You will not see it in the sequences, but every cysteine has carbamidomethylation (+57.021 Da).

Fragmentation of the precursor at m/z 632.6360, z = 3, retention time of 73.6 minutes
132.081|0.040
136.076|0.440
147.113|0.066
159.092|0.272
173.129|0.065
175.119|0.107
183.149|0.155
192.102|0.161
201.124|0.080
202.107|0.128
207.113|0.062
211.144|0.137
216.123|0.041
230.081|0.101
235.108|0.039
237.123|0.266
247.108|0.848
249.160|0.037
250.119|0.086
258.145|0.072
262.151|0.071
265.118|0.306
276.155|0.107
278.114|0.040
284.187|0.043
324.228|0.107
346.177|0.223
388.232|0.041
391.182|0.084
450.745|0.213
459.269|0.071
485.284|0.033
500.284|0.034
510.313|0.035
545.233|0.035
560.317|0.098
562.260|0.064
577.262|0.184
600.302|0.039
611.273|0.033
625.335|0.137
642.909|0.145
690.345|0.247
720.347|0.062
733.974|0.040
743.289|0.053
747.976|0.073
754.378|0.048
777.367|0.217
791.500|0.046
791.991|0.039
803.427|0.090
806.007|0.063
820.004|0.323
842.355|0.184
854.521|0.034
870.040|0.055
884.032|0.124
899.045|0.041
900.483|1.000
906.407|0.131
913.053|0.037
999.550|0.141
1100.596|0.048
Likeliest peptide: NYGNLIDSLEGCTANVR [99%]
Modified residues: only the fixed ones; Theoretical neutral mass: 1894.8843 Da; Mass error: +1.0 ppm; Matched intensity: 17%; Bond coverage: 10 of 16; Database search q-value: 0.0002; Source protein: L-type lectin-like domain-containing protein (Esi_0025_0050, D7FTE2); Protein positions: 186-202; Organism: Ectocarpus siliculosus
Assigned peaks: 136.076 imm. Y | 175.119 y(1) | 250.119 a(2) | 278.114 b(2) | 388.232 y(3) | 459.269 y(4) | 545.233 b(5)-NH3 | 560.317 y(5) | 562.260 b(5) | 611.273 y(11)++ | 720.347 y(6) | 777.367 y(7) | 906.407 y(8)
Likely also present: YTVPILWDEK, 2+, precursor 632.34. Ions: 147.113 y(1) | 265.118 b(2) | 276.155 y(2) | 391.182 y(3) | 577.262 y(4) | 690.345 y(5) | 803.427 y(6) | 900.483 y(7) | 999.550 y(8) | 1100.596 y(9)

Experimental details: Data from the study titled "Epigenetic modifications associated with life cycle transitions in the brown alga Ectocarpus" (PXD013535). Source organism: Ectocarpus siliculosus. Sample conditions: strain: Ec32; material: histones from isolated nuclei; extract: acid-extracted histones, SDS-PAGE gel band, protease digest. Proteins were cut into peptides with trypsin. MS instrument: Q Exactive HF-X | fragmentation: HCD.